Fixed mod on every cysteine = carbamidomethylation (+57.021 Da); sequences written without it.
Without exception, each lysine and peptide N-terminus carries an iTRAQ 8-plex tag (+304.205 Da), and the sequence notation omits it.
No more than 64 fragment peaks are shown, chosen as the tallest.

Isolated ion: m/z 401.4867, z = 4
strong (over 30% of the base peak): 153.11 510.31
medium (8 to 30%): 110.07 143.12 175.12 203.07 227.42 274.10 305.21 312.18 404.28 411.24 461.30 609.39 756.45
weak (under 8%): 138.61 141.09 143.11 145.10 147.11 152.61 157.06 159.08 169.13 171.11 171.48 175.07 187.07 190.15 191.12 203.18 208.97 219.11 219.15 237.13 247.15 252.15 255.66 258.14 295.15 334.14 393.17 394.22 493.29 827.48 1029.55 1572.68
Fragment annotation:
175.12: y1 +R
312.18: y2 +H
411.24: y3 +V
510.31: y4 +V
255.66: y4(2+)
609.39: y5 +V
756.45: y6 +F
827.48: y7 +A
1029.55: y9 +SD
258.14: y9(4+)
404.28: b1 +V
461.30: b2 +G
295.15: y2-NH3
394.22: y3-NH3
493.29: y4-NH3
247.15: y4-NH3(2+)
274.10: SDA internal
110.07: Imm-H
305.21: whole tag
Matches:
#1 VGLSDAFVVVHR (prob. 99%)
Formula: C66[13C]7H119N20[15N]O19 | Calculated monoisotopic mass: 1601.9196 Da | Precursor error: -1.2 ppm | Intensity explained: 46% | Cleavages seen: 10 of 11 | Precursor neutral mass: 1601.918 Da

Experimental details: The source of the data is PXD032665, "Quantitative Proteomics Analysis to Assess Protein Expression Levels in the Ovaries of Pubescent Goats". Sample source (organism): Capra hircus. Cleavage enzyme: trypsin. Analysis was carried out on Q Exactive HF.